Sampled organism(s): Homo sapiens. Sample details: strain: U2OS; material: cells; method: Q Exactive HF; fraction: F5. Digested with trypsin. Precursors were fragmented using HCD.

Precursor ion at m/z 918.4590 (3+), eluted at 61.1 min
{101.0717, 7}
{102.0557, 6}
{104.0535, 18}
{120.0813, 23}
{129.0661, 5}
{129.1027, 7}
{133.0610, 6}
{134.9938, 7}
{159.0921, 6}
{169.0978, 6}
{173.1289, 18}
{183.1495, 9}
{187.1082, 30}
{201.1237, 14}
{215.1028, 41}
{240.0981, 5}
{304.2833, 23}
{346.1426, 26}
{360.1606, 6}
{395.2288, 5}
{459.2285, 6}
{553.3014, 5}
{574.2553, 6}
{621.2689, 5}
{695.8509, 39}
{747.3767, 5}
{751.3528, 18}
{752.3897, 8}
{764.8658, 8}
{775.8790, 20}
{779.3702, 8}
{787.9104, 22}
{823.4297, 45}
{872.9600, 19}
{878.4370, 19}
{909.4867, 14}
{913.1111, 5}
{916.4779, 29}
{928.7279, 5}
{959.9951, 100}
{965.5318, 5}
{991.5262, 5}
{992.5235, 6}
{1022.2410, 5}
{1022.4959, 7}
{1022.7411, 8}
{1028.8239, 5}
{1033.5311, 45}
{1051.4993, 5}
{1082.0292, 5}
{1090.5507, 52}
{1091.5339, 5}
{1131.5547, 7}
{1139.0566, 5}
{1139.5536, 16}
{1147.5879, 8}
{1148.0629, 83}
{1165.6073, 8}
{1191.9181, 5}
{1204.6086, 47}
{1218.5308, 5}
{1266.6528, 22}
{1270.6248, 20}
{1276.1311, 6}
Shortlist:
* DVMLDNFSSVAALGFC(+57.02)SPRPDLVSR (90%)
Mods: carbamidomethylation on C16
Calculated monoisotopic mass: 2752.3313 Da
Precursor mass error: +8.7 ppm
Share of listed intensity explained: 65%
Protein: Zinc finger protein 707 (ZNF707, Q96C28)
Species: Homo sapiens
Observed mass: 2752.355 Da
Stretches of unproven order: D1-V2, G14-R25
Ion assignments: y18++ at 959.9951, y21++ at 1148.0629, y20++ at 1090.5507, y22++ at 1204.6086, y15++ at 823.4297, y19++ at 1033.5311, b2 at 215.1028, y12++ at 695.8509, a2 at 187.1082, y17++ at 916.4779, b3 at 346.1426, imm. F at 120.0813, y14++ at 787.9104, y16++ at 872.9600, imm. M at 104.0535, y21-NH3++ at 1139.5536, y13++ at 752.3897, int MLD at 360.1606, b4 at 459.2285, b5 at 574.2553, y20-NH3++ at 1082.0292, y21-H2O++ at 1139.0566